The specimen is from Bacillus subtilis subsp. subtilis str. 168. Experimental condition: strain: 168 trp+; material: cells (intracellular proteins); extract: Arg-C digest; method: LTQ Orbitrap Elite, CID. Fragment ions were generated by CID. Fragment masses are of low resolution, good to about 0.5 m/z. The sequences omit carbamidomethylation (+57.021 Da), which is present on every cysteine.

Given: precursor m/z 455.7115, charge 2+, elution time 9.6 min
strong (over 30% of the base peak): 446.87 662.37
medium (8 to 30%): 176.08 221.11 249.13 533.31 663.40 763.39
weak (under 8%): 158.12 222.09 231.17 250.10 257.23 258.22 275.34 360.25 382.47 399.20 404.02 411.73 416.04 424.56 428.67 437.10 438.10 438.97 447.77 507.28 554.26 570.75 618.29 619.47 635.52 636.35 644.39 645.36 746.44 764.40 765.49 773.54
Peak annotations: a2 221.11, b2-H2O 231.17, b2 249.13, y2-H2O 257.23, y2 275.34, b3-H2O 360.25, parent-H2O++ 446.87, b4 507.28, y4 533.31, b5-H2O 618.29, b5 636.35, y5-H2O 644.39, y5 662.37, y5 isotope 663.40, y6 763.39, b6 764.40, b6 isotope 765.49
Top hit: FTEEEQK
P(correct): 0.99
Close rivals: nothing close
Molecular formula: C39H59N9O16
Mass error: +0.5 ppm
Matched intensity: 80%
Bond coverage: 6 of 6
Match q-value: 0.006
Neutral mass: 909.408 Da